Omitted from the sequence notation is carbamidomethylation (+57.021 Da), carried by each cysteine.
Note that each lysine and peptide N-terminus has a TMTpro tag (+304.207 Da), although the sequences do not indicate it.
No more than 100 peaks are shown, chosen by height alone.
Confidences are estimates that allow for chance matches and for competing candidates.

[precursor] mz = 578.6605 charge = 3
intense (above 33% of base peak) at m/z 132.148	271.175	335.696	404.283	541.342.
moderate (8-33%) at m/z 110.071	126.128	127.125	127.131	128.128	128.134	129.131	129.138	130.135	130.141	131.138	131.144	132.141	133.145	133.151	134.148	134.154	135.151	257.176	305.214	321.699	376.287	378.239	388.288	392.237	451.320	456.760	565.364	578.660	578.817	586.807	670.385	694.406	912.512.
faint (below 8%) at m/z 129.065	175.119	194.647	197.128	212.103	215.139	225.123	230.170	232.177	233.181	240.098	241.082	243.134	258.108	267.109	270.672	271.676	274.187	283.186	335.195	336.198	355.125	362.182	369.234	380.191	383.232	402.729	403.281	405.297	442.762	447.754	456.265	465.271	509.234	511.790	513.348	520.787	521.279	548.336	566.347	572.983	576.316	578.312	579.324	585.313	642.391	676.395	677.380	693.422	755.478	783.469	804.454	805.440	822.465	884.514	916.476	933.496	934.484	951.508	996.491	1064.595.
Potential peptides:
1) VHELEQQ[Deamidated]NK (95%)
2) VHELEQQN[Deamidated]K (5%)
These differ only in where the modification sits.
Mods: deamidation on Q7
Calculated mass: 1732.9605 Da
Matched intensity: 84%
Source protein: Neurofilament light polypeptide (NEFL, P07196)
Residues: 108-116
Taxon: Homo sapiens
Measured neutral mass: 1732.960 Da
Residues the ladder does not order: none
Marked peaks (first sequence):
110.071	imm. H
126.128	reporter ion
127.125	reporter ion
127.131	reporter ion
128.128	reporter ion
128.134	reporter ion
129.131	reporter ion
129.138	reporter ion
130.135	reporter ion
130.141	reporter ion
131.138	reporter ion
131.144	reporter ion
132.141	reporter ion
132.148	reporter ion
133.145	reporter ion
133.151	reporter ion
134.148	reporter ion
134.154	reporter ion
135.151	reporter ion
215.139	internal EL-CO
225.123	internal EL-H2O
240.098	internal EQ-H2O
243.134	internal EL
258.108	internal EQ
267.109	internal HE
271.175	b(2)²⁺
271.676	b(2)²⁺ 13C
283.186	y(2)²⁺
305.214	whole tag
335.696	b(3)²⁺
336.198	b(3)²⁺ 13C
362.182	internal HEL-H2O
376.287	a(1)
380.191	internal HEL
383.232	b(4)-H2O²⁺
392.237	b(4)²⁺
404.283	b(1)
447.754	b(5)-H2O²⁺
451.320	y(1)
456.760	b(5)²⁺
509.234	internal HELE
513.348	a(2)
520.787	b(6)²⁺
541.342	b(2)
548.336	y(2)-NH3
565.364	y(2)
572.983	prec-NH3³⁺
578.660	prec³⁺
585.313	b(7)²⁺
642.391	a(3)
670.385	b(3)
676.395	y(3)-H2O
677.380	y(3)-NH3
694.406	y(3)
755.478	a(4)
783.469	b(4)
804.454	y(4)-H2O
805.440	y(4)-NH3
822.465	y(4)
884.514	a(5)
912.512	b(5)
933.496	y(5)-H2O
934.484	y(5)-NH3
951.508	y(5)
1064.595	y(6)

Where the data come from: Sample from Homo sapiens. The sample: run type: fraction series; material: spinal cord tissue; extract: high-pH reversed-phase peptide fraction; fraction: 57. Protein digestion was performed with trypsin. Spectra were recorded on Orbitrap Astral using HCD fragmentation.